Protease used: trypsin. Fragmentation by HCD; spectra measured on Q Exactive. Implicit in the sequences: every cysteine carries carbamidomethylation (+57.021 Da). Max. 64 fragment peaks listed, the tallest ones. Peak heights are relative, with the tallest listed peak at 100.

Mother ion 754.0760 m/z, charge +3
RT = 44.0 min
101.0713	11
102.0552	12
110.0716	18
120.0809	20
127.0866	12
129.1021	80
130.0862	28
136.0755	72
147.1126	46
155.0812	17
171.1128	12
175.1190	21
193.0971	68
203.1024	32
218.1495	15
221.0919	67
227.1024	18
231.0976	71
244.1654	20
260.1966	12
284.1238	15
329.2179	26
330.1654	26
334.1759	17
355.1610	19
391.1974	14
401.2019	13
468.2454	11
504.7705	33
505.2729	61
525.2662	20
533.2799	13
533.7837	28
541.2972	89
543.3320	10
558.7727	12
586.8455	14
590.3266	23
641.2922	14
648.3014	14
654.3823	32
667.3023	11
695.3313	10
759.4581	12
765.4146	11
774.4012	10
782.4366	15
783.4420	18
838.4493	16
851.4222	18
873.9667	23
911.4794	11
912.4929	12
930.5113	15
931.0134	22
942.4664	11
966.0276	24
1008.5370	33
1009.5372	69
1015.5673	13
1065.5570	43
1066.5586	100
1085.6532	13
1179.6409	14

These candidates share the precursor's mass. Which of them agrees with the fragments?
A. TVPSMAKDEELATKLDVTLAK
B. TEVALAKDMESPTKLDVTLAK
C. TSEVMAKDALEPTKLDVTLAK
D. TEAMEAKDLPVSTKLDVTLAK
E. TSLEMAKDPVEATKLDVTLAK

Answer: B
Number of matched b and y ions: 3 for A, 15 for B, 5 for C, 5 for D and 3 for E.

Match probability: 99%
Peak annotations:
y_1: 147.1126
y_2: 218.1495
y_7: 759.4581
y_10: 1085.6532
y_10++: 543.3320
y_11++: 586.8455
y_14++: 774.4012
y_15++: 838.4493
y_16++: 873.9667
y_17++: 930.5113
y_18++: 966.0276
y_19++: 1015.5673
b_2: 231.0976
b_3: 330.1654
b_4: 401.2019
y_1-H2O: 129.1021
y_1-NH3: 130.0862
b_9-NH3: 942.4664
a_2: 203.1024
int(PTKLDV): 654.3823
imm E: 102.0552
y_17++ isotope: 931.0134